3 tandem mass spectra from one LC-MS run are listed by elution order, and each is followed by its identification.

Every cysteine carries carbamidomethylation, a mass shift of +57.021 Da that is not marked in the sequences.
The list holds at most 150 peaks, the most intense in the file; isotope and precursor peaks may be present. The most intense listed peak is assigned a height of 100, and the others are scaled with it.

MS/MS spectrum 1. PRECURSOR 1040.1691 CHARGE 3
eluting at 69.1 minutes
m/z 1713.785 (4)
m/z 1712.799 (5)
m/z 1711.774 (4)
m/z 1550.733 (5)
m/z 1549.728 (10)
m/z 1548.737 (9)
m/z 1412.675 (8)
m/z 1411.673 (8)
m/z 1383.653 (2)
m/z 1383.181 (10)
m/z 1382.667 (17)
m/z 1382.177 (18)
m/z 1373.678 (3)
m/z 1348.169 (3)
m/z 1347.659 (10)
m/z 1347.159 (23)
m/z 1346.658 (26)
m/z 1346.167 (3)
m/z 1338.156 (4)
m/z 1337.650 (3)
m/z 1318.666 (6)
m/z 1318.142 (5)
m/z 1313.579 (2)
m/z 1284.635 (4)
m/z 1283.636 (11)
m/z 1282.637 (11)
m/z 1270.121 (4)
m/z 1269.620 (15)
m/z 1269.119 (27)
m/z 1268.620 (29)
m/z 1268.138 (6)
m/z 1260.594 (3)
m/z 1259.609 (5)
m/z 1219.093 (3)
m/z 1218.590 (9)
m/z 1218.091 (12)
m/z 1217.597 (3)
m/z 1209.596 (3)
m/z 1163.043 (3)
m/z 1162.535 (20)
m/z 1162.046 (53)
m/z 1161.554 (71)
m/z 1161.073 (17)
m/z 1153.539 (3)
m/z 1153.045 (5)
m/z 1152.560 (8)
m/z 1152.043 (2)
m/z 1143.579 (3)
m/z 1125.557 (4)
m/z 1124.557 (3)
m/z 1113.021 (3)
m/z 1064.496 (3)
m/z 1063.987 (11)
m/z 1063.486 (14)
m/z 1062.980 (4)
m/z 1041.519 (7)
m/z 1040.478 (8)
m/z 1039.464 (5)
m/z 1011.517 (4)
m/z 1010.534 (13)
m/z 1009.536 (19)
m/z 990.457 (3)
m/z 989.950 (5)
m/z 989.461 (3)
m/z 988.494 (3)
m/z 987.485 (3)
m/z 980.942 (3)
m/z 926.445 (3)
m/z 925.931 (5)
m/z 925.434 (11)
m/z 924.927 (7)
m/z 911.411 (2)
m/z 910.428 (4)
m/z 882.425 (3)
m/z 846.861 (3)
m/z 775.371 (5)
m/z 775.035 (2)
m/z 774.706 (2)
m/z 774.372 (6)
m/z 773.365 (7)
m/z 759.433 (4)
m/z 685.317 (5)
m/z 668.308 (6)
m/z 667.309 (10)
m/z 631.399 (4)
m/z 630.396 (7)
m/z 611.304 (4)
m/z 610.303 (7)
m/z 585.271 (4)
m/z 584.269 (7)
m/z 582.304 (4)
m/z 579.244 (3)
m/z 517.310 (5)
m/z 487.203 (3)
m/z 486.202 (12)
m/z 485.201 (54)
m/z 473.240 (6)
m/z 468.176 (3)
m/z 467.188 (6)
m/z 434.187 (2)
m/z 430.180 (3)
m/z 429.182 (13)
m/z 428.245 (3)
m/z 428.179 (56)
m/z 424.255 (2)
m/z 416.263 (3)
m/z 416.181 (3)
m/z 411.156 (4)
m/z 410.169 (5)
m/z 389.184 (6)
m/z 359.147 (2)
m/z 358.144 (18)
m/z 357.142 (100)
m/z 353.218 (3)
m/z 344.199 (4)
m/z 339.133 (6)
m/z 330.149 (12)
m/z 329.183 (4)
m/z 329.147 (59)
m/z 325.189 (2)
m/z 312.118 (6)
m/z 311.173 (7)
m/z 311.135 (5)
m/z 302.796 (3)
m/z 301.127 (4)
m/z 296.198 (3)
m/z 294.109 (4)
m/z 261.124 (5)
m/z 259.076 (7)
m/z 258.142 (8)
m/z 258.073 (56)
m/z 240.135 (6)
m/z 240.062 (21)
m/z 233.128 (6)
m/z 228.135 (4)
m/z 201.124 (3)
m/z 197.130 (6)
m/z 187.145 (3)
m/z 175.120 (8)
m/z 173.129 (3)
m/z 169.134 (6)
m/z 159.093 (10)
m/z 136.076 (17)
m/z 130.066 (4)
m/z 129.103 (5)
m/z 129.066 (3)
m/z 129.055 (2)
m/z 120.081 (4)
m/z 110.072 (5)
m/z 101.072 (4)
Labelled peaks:
m/z 175.12: y1
m/z 416.26: y4
m/z 517.31: y5
m/z 630.40: y6
m/z 759.43: y7
m/z 1009.54: y9
m/z 1124.56: y10
m/z 1282.64: y12
m/z 1411.67: y13
m/z 1548.74: y14
m/z 924.93: y16++
m/z 989.46: y17++
m/z 1062.98: y18++
m/z 1217.60: y21++
m/z 1346.17: y24++
m/z 258.07: b2
m/z 357.14: b3
m/z 428.18: b4
m/z 485.20: b5
m/z 584.27: b6
m/z 685.32: b7
m/z 980.94: y17-NH3++
m/z 1152.04: y20-H2O++
m/z 1259.61: y22-NH3++
m/z 1337.65: y24-NH3++
m/z 240.06: b2-H2O
m/z 339.13: b3-H2O
m/z 410.17: b4-H2O
m/z 411.16: b4-NH3
m/z 467.19: b5-H2O
m/z 468.18: b5-NH3
m/z 667.31: b7-H2O
m/z 910.43: b16-NH3++
m/z 329.15: a3
m/z 101.07: internal-AG-CO
m/z 129.07: internal-AG
m/z 169.13: internal-PV-CO
m/z 173.13: internal-VT-CO
m/z 197.13: internal-PV
m/z 201.12: internal-VT
m/z 228.14: internal-VAG
m/z 329.18: internal-AGVT
m/z 344.20: internal-PVF
m/z 473.24: internal-PVFE
m/z 610.30: internal-PVFEH
m/z 773.37: internal-PVFEHY
m/z 110.07: imm H
m/z 120.08: imm F
m/z 136.08: imm Y
m/z 259.08: b2 isotope
m/z 330.15: a3 isotope
m/z 358.14: b3 isotope
m/z 359.15: b3 2nd isotope
m/z 429.18: b4 isotope
m/z 486.20: b5 isotope
m/z 487.20: b5 2nd isotope
m/z 585.27: b6 isotope
m/z 611.30: internal-PVFEH isotope
m/z 631.40: y6 isotope
m/z 668.31: b7-H2O isotope
m/z 774.37: internal-PVFEHY isotope
m/z 775.37: internal-PVFEHY 2nd isotope
m/z 925.43: y16++ isotope
m/z 925.93: y16++ 2nd isotope
m/z 1010.53: y9 isotope
m/z 1125.56: y10 isotope
m/z 1283.64: y12 isotope
m/z 1284.64: y12 2nd isotope
m/z 1338.16: y24-NH3++ isotope
m/z 1412.68: y13 isotope
m/z 1549.73: y14 isotope
m/z 1550.73: y14 2nd isotope
First choice: [+27.9949]-DNVAGVTLPVFEHYHEGTDSYELTGLAR
Conf.: good
Calculated mass: 3117.4680 Da
Measured neutral mass: 3117.485 Da

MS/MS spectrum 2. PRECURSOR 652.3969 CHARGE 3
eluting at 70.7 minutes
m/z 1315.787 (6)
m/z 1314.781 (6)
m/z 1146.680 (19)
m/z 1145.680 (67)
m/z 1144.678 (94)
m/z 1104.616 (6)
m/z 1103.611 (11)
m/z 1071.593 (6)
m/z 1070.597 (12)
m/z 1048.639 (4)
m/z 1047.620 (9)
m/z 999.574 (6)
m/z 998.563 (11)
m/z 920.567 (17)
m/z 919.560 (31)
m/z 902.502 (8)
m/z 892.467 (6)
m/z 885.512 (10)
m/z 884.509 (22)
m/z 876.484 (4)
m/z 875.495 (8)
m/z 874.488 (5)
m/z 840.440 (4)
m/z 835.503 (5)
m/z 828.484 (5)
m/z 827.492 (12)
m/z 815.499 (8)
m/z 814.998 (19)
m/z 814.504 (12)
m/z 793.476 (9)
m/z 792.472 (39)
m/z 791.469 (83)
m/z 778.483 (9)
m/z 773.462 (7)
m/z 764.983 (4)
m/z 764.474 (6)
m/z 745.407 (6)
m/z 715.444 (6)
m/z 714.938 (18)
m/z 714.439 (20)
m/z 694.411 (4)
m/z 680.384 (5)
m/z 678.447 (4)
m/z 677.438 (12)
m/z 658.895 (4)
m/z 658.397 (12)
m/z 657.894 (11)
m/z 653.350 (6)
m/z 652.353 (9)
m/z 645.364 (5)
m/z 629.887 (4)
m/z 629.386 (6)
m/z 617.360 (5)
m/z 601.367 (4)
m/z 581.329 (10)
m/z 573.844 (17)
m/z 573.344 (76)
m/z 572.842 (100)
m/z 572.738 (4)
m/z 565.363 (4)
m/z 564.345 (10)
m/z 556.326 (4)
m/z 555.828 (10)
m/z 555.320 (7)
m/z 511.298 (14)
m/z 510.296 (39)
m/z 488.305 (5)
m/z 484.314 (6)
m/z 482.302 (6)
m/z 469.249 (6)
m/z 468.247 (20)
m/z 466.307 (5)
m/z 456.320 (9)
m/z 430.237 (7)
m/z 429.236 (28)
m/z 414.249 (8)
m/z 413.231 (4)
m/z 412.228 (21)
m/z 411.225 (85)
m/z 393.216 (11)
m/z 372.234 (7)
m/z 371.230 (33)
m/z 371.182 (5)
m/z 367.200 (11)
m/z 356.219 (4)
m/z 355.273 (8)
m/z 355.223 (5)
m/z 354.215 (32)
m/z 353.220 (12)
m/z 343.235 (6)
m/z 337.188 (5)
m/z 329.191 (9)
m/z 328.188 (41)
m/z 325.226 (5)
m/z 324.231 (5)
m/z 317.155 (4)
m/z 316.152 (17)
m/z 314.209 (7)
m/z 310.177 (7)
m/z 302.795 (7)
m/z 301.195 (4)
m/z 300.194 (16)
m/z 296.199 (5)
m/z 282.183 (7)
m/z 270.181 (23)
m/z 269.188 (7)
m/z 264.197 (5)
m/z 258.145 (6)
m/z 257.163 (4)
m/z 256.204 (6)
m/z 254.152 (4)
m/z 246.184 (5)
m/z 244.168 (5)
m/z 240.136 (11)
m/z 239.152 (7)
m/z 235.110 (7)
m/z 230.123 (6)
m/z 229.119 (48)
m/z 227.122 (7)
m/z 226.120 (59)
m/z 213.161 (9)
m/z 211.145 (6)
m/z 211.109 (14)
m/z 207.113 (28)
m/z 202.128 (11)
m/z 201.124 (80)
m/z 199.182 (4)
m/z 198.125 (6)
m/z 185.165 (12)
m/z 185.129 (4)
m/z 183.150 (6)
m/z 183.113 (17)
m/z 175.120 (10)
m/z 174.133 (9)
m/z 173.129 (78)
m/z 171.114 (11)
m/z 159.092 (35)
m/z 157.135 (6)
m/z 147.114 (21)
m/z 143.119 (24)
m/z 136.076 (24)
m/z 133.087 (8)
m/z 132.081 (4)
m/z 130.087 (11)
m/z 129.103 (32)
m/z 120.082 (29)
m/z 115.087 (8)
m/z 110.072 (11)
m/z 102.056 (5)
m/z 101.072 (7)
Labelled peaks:
m/z 147.11: y1
m/z 310.18: y2
m/z 367.20: y3
m/z 468.25: y4
m/z 581.33: y5
m/z 694.41: y6
m/z 791.47: y7
m/z 919.56: y8
m/z 1047.62: y9
m/z 1144.68: y10
m/z 572.84: y10++
m/z 629.39: y11++
m/z 1314.78: y12
m/z 657.89: y12++
m/z 714.44: y13++
m/z 229.12: b2
m/z 328.19: b3
m/z 429.24: b4
m/z 129.10: y1-H2O
m/z 130.09: y1-NH3
m/z 773.46: y7-H2O
m/z 211.11: b2-H2O
m/z 411.23: b4-H2O
m/z 510.30: b5-H2O
m/z 201.12: a2
m/z 300.19: a3
m/z 143.12: internal-LG-CO
m/z 171.11: internal-LG
m/z 183.15: internal-IP-CO
m/z 185.17: internal-LV-CO
m/z 198.13: internal-PQ-CO
m/z 211.15: internal-IP
m/z 213.16: internal-LV
m/z 226.12: internal-PQ
m/z 257.16: internal-QK
m/z 270.18: internal-VLG
m/z 296.20: internal-LVT-H2O
m/z 314.21: internal-LVT
m/z 324.23: internal-PII
m/z 354.22: internal-PQK
m/z 371.23: internal-TVLG
m/z 482.30: internal-PIITG
m/z 645.36: internal-PIITGY
m/z 677.44: internal-PQKPII
m/z 101.07: imm Q
m/z 136.08: imm Y
m/z 202.13: a2 isotope
m/z 227.12: internal-PQ isotope
m/z 230.12: b2 isotope
m/z 301.20: a3 isotope
m/z 329.19: b3 isotope
m/z 355.22: internal-PQK isotope
m/z 372.23: internal-TVLG isotope
m/z 412.23: b4-H2O isotope
m/z 413.23: b4-H2O 2nd isotope
m/z 430.24: b4 isotope
m/z 469.25: y4 isotope
m/z 511.30: b5-H2O isotope
m/z 573.34: y10++ isotope
m/z 573.84: y10++ 2nd isotope
m/z 629.89: y11++ isotope
m/z 658.40: y12++ isotope
m/z 658.90: y12++ 2nd isotope
m/z 678.45: internal-PQKPII isotope
m/z 714.94: y13++ isotope
m/z 715.44: y13++ 2nd isotope
m/z 792.47: y7 isotope
m/z 793.48: y7 2nd isotope
m/z 920.57: y8 isotope
m/z 1145.68: y10 isotope
m/z 1146.68: y10 2nd isotope
m/z 1315.79: y12 isotope
First choice: [+27.9949]-SLVTVLGIPQKPIITGYK
Conf.: good
Calculated mass: 1954.1503 Da
Measured neutral mass: 1954.169 Da

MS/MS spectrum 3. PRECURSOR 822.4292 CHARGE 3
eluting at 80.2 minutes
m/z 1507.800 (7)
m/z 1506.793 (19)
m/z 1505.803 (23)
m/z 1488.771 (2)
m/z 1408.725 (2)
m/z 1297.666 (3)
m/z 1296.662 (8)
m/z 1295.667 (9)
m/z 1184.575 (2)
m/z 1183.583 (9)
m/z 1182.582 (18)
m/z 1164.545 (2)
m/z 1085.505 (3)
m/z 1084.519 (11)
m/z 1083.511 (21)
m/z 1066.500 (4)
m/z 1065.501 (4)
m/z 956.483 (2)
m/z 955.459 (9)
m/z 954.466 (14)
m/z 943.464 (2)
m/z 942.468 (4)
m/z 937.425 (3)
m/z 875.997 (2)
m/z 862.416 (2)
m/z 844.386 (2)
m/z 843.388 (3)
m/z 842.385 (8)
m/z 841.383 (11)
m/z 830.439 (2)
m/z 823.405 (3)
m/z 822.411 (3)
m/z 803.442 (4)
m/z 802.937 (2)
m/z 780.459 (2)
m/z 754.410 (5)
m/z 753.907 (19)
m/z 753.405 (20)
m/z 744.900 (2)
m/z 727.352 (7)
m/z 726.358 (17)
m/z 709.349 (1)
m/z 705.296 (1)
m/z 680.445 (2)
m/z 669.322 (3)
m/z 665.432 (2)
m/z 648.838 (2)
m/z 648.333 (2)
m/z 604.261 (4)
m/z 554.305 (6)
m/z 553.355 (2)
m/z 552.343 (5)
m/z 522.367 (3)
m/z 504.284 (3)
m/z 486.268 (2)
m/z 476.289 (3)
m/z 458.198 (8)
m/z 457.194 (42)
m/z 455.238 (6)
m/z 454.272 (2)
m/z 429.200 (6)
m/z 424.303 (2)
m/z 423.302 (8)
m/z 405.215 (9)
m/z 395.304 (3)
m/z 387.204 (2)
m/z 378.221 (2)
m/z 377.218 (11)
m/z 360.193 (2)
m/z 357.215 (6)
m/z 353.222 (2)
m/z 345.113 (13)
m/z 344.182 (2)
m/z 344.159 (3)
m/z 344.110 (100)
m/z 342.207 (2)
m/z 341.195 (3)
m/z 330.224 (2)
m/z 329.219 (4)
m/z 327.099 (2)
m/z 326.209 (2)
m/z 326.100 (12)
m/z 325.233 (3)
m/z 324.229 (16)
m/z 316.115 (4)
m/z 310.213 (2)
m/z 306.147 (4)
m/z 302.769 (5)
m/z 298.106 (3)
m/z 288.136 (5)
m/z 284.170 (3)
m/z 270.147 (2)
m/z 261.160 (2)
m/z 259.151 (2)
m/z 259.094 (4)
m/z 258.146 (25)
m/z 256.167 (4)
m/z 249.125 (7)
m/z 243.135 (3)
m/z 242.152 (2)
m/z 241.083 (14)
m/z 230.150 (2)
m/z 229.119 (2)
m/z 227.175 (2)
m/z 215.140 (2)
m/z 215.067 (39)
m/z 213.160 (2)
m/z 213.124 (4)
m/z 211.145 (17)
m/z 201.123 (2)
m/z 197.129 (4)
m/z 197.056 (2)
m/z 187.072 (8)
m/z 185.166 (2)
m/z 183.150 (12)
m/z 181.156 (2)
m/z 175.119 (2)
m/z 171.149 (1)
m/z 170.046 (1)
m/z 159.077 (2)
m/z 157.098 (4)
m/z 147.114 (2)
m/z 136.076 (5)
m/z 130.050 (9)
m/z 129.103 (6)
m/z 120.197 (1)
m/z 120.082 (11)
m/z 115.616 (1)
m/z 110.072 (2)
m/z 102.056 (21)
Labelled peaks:
m/z 147.11: y1
m/z 284.17: y2
m/z 341.20: y3
m/z 455.24: y4
m/z 554.31: y5
m/z 726.36: y7
m/z 841.38: y8
m/z 954.47: y9
m/z 1083.51: y10
m/z 1182.58: y11
m/z 1295.67: y12
m/z 648.33: y12++
m/z 1505.80: y14
m/z 753.41: y14++
m/z 802.94: y15++
m/z 215.07: b2
m/z 344.11: b3
m/z 457.19: b4
m/z 604.26: b5
m/z 129.10: y1-H2O
m/z 1065.50: y10-H2O
m/z 1488.77: y14-NH3
m/z 744.90: y14-NH3++
m/z 197.06: b2-H2O
m/z 326.10: b3-H2O
m/z 942.47: b9-H2O
m/z 187.07: a2
m/z 316.12: a3
m/z 429.20: a4
m/z 157.10: internal-GV
m/z 159.08: internal-TG
m/z 183.15: internal-PI-CO
m/z 185.17: internal-LV-CO
m/z 197.13: internal-VP
m/z 201.12: internal-VE-CO
m/z 211.15: internal-PI
m/z 213.16: internal-LV
m/z 215.14: internal-EL-CO
m/z 227.18: internal-IL
m/z 229.12: internal-VE
m/z 241.08: internal-EE-H2O
m/z 243.14: internal-EL
m/z 249.13: internal-FT
m/z 256.17: internal-GVV
m/z 258.15: internal-TGV
m/z 259.09: internal-EE
m/z 261.16: internal-LF
m/z 288.14: internal-FTG-H2O
m/z 306.15: internal-FTG
m/z 310.21: internal-VPI
m/z 324.23: internal-PIL
m/z 342.21: internal-LVE
m/z 353.22: internal-GVVP
m/z 357.22: internal-TGVV
m/z 405.22: internal-FTGV
m/z 423.30: internal-VPIL
m/z 552.34: internal-PILVE
m/z 102.06: imm E
m/z 110.07: imm H
m/z 120.08: imm F
m/z 259.15: internal-TGV isotope
m/z 325.23: internal-PIL isotope
m/z 345.11: b3 isotope
m/z 424.30: internal-VPIL isotope
m/z 458.20: b4 isotope
m/z 648.84: y12++ isotope
m/z 753.91: y14++ isotope
m/z 754.41: y14++ 2nd isotope
m/z 803.44: y15++ isotope
m/z 842.39: y8 isotope
m/z 843.39: y8 2nd isotope
m/z 844.39: y8 3rd isotope
m/z 943.46: b9-H2O isotope
m/z 1066.50: y10-H2O isotope
m/z 1084.52: y10 isotope
m/z 1183.58: y11 isotope
m/z 1296.66: y12 isotope
m/z 1297.67: y12 2nd isotope
First choice: [+27.9949]-GEELFTGVVPILVELDGDVNGHK
Conf.: good
Calculated mass: 2464.2486 Da
Protein's organism: Aequorea victoria
Measured neutral mass: 2464.266 Da

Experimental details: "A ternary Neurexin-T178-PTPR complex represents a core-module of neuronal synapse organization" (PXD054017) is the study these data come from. Species in the dataset: Mus musculus and Rattus norvegicus. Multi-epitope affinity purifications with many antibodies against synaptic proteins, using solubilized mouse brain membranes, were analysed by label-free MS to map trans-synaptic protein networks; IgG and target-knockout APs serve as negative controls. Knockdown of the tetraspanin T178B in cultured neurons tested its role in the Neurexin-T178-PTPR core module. Peptides were produced with trypsin as the protease. Fragmentation was done with HCD.